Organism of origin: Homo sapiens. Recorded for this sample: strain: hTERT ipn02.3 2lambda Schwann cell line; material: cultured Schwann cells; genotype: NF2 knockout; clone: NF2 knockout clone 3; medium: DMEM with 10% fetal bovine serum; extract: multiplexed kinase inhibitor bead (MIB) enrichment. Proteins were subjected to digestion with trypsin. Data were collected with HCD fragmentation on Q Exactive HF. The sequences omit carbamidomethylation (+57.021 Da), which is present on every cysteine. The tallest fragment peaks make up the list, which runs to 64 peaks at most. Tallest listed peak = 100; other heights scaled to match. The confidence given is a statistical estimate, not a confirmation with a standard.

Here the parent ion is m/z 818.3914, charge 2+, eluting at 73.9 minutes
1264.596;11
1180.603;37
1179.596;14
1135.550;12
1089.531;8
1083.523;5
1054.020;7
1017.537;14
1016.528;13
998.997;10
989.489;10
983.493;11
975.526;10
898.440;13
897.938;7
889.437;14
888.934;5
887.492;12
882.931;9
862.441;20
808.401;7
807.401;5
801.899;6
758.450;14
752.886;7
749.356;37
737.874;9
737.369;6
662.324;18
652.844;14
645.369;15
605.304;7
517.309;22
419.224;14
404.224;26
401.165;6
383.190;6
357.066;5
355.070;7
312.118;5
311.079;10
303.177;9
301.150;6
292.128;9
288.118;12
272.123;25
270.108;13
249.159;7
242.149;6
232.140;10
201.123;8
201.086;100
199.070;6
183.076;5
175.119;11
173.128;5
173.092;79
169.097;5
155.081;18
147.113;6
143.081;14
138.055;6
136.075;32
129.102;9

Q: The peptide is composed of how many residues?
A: It has 16 residues.

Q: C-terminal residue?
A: Lysine, symbol K.

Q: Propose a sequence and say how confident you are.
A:
1. AAAGTECLISGWGNTK (99%)

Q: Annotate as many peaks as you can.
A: 129.102 y1-H2O, 143.081 b2, 147.113 y1, 419.224 y4, 605.304 y5, 662.324 y6, 749.356 y7, 862.441 y8, 975.526 y9, 1135.550 y10, 1264.596 y11

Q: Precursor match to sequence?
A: The calculated m/z comes out at 818.3934, for an error of -2.4 ppm.